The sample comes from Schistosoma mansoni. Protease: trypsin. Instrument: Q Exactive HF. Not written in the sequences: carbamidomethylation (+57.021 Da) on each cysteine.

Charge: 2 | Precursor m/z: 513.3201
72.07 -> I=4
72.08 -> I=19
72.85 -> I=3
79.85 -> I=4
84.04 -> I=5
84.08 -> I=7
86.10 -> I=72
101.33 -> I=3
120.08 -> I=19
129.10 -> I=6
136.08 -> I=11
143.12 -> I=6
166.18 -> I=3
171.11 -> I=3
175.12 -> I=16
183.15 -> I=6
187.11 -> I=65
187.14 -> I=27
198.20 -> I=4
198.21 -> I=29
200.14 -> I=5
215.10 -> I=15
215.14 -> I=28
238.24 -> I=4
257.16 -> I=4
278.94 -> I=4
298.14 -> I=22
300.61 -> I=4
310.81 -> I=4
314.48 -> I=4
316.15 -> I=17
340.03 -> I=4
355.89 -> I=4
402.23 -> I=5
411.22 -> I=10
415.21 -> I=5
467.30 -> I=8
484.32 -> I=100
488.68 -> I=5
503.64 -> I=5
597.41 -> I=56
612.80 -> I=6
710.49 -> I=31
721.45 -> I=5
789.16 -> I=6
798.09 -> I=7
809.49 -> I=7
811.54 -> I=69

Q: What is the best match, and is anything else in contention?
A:
#1 DVTLIPIVR | 99%

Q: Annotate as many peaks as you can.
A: y1 (175.12) | y4 (484.32) | y5 (597.41) | y6 (710.49) | y7 (811.54) | b2 (215.10) | b3 (316.15) | y2-NH3 (257.16) | y4-NH3 (467.30) | b3-H2O (298.14) | b4-H2O (411.22) | a2 (187.11) | int(TL-CO) (187.14) | int(TL) (215.14) | immonium V (72.08) | immonium L/I (86.10)

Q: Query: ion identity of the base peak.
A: m/z 484.32 is due to y4, that is, the last 4 residues (PIVR), charge 1+.

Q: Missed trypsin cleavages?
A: None.

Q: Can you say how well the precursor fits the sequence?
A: Since the calculated m/z is 513.3213, the error works out to -2.4 ppm.